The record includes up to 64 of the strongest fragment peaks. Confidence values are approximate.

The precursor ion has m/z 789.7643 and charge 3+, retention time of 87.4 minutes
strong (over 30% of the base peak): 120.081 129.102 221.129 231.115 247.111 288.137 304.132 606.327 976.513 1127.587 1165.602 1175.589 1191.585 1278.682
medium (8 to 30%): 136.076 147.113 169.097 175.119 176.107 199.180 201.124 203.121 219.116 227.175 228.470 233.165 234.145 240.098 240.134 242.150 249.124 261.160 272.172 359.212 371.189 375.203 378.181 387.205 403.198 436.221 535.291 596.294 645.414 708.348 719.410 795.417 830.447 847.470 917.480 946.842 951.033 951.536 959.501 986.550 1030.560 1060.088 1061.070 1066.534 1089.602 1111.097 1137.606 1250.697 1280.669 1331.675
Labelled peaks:
mz,ion
147.11,y1 +K
234.15,y2 +S
436.22,y4 +CV
535.29,y5 +V
606.33,y6 +A
719.41,y7 +L
847.47,y8 +Q
976.51,y9 +E
1089.60,y10 +I
951.03,y18(2+)
986.55,y19(2+) +A
1060.09,y20(2+) +F
249.12,b2 +FT
795.42,b7
1066.53,b10 +PSS
1165.60,b11 +V
1278.68,b12 +L
1111.10,b21(2+)
129.10,y1-18
830.45,y8-17
231.12,b2-18
378.18,b3-18
221.13,a2
1137.61,a11
1250.70,a12
199.18,internal LI-28
227.18,internal LI
242.15,internal QL
387.21,internal LAVC
120.08,imm(F)
951.54,y18(2+)+i
First choice: FTFAATRPSSVLIEQLAVCVSK
Confidence: 99%
Runners-up: none close
Monoisotopic mass: 2366.2668 Da; Precursor mass error: +1.8 ppm; Share of listed intensity explained: 50%; Bonds covered: 15 of 21; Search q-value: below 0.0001; Observed mass: 2366.271 Da

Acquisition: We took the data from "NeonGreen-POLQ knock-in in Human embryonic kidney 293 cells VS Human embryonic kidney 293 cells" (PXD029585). The sample was sourced from Homo sapiens. Recorded for this sample: strain: HEK-293T; material: nuclear extract; extract: mNeonGreen-Trap immunoprecipitation. Proteolytic enzyme: trypsin. The mass spectrometer used was Orbitrap Exploris 480, with HCD as the fragmentation method.